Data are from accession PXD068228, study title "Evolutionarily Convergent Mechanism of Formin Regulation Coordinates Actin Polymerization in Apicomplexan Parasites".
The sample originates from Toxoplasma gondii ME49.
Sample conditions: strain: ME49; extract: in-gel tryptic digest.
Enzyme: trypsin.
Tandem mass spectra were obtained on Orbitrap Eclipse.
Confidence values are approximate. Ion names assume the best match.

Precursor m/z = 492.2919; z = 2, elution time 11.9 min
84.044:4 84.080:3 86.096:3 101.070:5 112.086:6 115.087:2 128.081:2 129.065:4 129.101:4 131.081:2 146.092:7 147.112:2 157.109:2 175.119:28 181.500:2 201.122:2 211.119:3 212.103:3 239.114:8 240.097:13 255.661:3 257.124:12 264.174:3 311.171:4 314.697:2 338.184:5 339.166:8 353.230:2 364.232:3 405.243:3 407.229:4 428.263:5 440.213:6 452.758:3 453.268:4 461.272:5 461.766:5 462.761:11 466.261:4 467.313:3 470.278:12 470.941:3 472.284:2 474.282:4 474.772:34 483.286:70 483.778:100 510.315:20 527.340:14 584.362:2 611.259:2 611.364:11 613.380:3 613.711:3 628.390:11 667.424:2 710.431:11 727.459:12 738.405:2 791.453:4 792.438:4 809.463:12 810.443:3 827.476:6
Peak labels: y1 +R 175.119 | y4 +PVR 527.340 | y4 2+ 264.174 | y5 +T 628.390 | y5 2+ 314.697 | y6 +V 727.459 | y6 2+ 364.232 | y7 2+ +Q 428.263 | b2 +QQ 257.124 | b7 809.463 | y1-H2O 157.109 | y4-NH3 510.315 | y4-NH3 2+ 255.661 | y5-NH3 611.364 | y6-NH3 710.431 | b2-H2O 239.114 | b2-NH3 240.097 | b3-H2O 338.184 | b3-NH3 339.166 | b4-NH3 440.213 | b7-H2O 791.453 | b7-NH3 792.438 | a1 101.070 | p-H2O 2+ 483.286 | p-NH3 2+ 483.778 | internal VT 201.122 | internal PVR 353.230 | imm(Q-NH3) 84.044 | imm(R-NH3) 112.086
Potential peptides:
1. QQVTPVRR, probability 99%
PTMs: none
Mass error: +2.1 ppm
Matched intensity: 71%
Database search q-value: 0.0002
Taxon: Toxoplasma gondii
Observed mass: 982.569 Da